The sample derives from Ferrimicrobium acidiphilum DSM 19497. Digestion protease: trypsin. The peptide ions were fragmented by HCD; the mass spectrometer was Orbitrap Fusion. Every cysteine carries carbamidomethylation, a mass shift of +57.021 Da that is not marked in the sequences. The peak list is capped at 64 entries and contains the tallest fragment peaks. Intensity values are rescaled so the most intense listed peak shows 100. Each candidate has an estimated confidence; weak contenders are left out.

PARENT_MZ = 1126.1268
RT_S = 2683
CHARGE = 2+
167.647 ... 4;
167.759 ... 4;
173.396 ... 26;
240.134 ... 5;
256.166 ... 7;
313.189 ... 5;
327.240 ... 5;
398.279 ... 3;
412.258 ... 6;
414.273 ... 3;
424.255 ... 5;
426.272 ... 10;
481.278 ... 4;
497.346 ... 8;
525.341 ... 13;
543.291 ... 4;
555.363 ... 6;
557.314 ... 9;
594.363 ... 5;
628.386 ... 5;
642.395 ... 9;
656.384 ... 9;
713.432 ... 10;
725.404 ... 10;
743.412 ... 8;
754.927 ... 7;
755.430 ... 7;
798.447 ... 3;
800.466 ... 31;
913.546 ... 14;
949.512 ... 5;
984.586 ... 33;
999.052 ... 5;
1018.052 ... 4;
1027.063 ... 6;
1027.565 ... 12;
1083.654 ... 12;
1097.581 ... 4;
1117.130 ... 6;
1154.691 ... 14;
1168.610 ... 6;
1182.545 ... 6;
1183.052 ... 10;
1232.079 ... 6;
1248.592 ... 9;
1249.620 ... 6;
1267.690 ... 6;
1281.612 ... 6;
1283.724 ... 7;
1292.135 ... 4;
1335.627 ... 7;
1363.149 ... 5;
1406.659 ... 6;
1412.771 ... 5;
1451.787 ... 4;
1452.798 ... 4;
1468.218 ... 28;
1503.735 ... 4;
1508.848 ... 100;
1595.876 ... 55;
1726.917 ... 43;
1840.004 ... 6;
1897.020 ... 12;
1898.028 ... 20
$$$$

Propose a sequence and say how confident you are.
VVGVGIMSPQEAVALSASGPILR [confident]

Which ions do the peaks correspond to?
| m/z | ion |
|---|---|
| 1508.848 | y15 |
| 1595.876 | y16 |
| 1726.917 | y17 |
| 984.586 | y10 |
| 800.466 | y8 |
| 1898.028 | y19 isotope |
| 913.546 | y9 |
| 1154.691 | y12 |
| 525.341 | b6 |
| 1083.654 | y11 |
| 1027.565 | y21++ isotope |
| 1897.020 | y19 |
| 713.432 | y7 |
| 725.404 | b8-H2O |
| 642.395 | y6 |
| 656.384 | b7 |
| 743.412 | b8 |
| 497.346 | a6 |
| 256.166 | b3 |
| 1283.724 | y13 |
| 755.430 | y15++ isotope |
| 754.927 | y15++ |
| 1027.063 | y21++ |
| 1267.690 | b13 |
| 1117.130 | precursor-H2O++ |
| 1840.004 | y18 |
| 1168.610 | b12 |
| 412.258 | b5 |
| 555.363 | y5 |
| 313.189 | internal-VGVG |
| 628.386 | a7 |
| 1097.581 | b11 |
| 1018.052 | y21-H2O++ |
| 1452.798 | b15 isotope |
| 1451.787 | b15 |
| 798.447 | y16++ |

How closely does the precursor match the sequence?
From the calculated m/z, 1126.1276, an error of -0.7 ppm follows.

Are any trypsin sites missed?
Zero.